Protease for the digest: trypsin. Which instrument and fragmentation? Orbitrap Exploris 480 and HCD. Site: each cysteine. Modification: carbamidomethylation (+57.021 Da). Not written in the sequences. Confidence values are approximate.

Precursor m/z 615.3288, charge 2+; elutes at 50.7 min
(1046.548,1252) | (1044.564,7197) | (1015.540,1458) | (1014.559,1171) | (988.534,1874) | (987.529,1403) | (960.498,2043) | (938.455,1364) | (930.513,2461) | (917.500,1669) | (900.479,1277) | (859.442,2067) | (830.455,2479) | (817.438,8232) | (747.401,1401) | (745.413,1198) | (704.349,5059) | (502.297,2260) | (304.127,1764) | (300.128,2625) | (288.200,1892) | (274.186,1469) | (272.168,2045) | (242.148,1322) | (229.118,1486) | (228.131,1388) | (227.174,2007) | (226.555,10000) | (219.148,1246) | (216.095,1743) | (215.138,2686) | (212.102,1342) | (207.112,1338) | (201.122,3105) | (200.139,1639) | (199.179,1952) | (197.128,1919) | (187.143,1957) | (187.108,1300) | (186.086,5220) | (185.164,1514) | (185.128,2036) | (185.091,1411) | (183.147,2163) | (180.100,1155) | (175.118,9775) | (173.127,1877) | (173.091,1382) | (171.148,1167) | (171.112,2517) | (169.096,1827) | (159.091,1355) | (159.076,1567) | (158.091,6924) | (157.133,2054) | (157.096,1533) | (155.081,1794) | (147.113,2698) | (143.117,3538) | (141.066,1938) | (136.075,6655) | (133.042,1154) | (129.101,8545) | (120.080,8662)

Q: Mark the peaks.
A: 175.118 (y1 +R), 288.200 (y2 +I), 502.297 (y4 +DV), 704.349 (y6 +SD), 817.438 (y7 +I), 930.513 (y8 +I), 987.529 (y9 +G), 1044.564 (y10 +G), 186.086 (b2 +NA), 300.128 (b4 +GG), 158.091 (a2), 228.131 (int. GGI)

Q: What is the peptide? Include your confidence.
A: NAGGIISDDVIR (secure, 99%)

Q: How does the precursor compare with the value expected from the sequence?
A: The error is +1.5 ppm, given a calculated m/z of 615.3279.

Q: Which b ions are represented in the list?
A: b2 and b4.

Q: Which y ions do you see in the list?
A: y1, y2, y4, y6, y7, y8, y9 and y10.

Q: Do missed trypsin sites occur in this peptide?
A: No site was missed.